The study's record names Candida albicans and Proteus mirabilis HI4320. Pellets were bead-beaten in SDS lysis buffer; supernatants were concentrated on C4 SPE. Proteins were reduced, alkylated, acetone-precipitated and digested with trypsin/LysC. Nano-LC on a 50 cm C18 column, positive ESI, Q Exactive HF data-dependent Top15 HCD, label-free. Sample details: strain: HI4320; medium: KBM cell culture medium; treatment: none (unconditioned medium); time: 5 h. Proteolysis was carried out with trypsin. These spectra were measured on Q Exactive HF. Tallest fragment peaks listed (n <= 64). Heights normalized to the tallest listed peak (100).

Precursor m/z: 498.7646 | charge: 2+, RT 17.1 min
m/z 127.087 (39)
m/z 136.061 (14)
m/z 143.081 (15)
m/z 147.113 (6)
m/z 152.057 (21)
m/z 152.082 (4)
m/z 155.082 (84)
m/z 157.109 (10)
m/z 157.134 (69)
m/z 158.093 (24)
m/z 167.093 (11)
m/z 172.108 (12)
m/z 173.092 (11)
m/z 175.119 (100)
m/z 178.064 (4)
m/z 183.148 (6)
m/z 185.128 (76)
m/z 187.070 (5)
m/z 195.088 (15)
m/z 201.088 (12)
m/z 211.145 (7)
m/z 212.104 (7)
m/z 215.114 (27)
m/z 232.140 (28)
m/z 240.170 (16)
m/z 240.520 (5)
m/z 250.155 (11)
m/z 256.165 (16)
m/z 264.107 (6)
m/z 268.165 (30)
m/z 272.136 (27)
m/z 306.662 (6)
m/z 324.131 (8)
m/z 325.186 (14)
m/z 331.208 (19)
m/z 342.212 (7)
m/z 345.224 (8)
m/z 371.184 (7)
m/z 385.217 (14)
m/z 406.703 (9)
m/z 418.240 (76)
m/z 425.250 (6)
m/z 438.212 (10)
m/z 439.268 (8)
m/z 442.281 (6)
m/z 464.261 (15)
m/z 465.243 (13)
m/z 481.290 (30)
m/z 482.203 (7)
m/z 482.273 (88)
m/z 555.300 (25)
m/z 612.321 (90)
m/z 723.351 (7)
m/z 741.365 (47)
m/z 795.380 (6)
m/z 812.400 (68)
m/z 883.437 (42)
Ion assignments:
175.119	y1
232.140	y2
331.208	y3
418.240	y4
555.300	y5
612.321	y6
306.662	y6++
741.365	y7
371.184	y7++
812.400	y8
406.703	y8++
883.437	y9
185.128	b2
256.165	b3
157.109	y1-H2O
158.093	y1-NH3
215.114	y2-NH3
723.351	y7-H2O
795.380	y8-NH3
157.134	a2
143.081	internal AA
167.093	internal GH-CO
173.092	internal AE-CO
187.070	internal EG
195.088	internal GH
201.088	internal AE
324.131	internal EGH
Sequences that fit: {"IAAEGHSVGR": "99%"}
Monoisotopic mass: 995.5148 Da
Precursor error: -0.2 ppm
Protein: Phosphoglycerate kinase (pgk, B4EUH8)
Location: 222-231
Organism: Proteus mirabilis
Cleavage: one end was not made by the enzyme